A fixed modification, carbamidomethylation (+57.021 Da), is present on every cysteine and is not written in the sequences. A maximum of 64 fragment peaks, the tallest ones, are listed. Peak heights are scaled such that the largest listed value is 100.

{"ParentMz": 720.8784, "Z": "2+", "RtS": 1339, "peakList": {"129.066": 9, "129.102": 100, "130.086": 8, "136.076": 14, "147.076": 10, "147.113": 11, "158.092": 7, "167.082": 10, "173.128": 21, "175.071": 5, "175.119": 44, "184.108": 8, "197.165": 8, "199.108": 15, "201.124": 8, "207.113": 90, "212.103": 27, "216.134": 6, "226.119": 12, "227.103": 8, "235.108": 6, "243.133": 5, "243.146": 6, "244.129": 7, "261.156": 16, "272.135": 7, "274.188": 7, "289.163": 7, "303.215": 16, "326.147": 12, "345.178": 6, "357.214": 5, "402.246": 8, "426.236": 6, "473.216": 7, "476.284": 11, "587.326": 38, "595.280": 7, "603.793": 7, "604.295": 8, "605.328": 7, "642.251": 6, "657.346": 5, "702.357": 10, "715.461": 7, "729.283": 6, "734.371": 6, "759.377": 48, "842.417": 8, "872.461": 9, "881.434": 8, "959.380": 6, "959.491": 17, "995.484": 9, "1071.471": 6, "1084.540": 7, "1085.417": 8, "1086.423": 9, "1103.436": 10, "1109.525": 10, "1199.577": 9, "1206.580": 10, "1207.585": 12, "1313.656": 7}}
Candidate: KLDELYGTW(diox)RK
Match confidence: very low, 35%
Measured neutral mass: 1439.742 Da
Peaks accounted for:
* 129.102 = y1-H2O
* 130.086 = y1-NH3
* 136.076 = Y immonium
* 147.113 = y1
* 303.215 = y2
* 357.214 = b3
* 842.417 = y6
* 1084.540 = y8
* 1199.577 = y9

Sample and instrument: The analysed material came from Homo sapiens. Sample details: strain: HEK293T expressing RUNX1-Clu-Myc; genotype: overexpression of RUNX1-Clu-Myc; treatment: MG132 then Lanatoside C; dose: MG132 5 µM; time: MG132 1 h, then Lanatoside C 6 h. Enzyme: trypsin. Run on Orbitrap Fusion Lumos, fragmented with HCD.